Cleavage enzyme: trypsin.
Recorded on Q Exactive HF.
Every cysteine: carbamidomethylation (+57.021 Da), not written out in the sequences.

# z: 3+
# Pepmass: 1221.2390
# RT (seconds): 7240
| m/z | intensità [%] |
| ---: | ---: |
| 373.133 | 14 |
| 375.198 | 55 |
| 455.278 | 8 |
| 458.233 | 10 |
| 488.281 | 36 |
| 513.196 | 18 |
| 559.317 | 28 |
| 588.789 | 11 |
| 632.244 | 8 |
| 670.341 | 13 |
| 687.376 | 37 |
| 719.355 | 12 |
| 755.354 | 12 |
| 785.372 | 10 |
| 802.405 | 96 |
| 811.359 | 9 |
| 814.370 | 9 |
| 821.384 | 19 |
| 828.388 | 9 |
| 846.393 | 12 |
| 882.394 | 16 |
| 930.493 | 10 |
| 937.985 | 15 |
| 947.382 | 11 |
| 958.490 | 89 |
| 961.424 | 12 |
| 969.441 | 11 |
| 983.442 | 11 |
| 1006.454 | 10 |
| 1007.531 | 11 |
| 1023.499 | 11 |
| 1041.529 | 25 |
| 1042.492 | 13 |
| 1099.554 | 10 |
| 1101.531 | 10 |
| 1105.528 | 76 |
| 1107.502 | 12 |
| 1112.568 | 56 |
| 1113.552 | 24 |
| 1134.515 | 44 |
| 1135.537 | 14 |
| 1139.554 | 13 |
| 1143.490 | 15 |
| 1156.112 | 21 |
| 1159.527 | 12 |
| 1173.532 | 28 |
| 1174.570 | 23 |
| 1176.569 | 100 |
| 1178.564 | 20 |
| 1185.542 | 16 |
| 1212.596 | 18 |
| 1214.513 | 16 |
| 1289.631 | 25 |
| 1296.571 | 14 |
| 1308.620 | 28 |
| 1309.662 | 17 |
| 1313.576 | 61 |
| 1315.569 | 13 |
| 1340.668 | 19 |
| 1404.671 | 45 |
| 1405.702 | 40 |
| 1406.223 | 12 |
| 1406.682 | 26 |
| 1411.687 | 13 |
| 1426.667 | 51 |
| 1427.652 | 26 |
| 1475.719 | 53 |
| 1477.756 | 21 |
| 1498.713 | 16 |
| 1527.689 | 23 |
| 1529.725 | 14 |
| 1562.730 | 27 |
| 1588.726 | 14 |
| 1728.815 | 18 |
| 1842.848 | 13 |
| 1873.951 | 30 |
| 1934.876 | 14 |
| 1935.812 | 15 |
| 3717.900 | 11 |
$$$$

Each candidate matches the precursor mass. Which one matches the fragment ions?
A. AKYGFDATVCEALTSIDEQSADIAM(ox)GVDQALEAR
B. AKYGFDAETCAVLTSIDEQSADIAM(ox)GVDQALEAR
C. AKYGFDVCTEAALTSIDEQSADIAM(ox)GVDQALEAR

The answer is B, AKYGFDAETCAVLTSIDEQSADIAM(ox)GVDQALEAR.

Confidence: very high, 98%
Annotated peaks:
ion	m/z
internal-DEQ	373.133
y3	375.198
y4	488.281
y5	559.317
y11++	588.789
y6-NH3	670.341
y6	687.376
b14-H2O++	755.354
y7-NH3	785.372
y7	802.405
b8	882.394
y9	958.490
b9	983.442
y10-CH4SO	1041.529
y10	1105.528
y11-CH4SO	1112.568
b10	1143.490
y11-NH3	1159.527
y11	1176.569
b11	1214.513
y12	1289.631
b12-NH3	1296.571
b12	1313.576
y13-CH4SO	1340.668
y13	1404.671
b13	1426.667
y14	1475.719
b14	1527.689
y15	1562.730
b17	1842.848
y18	1934.876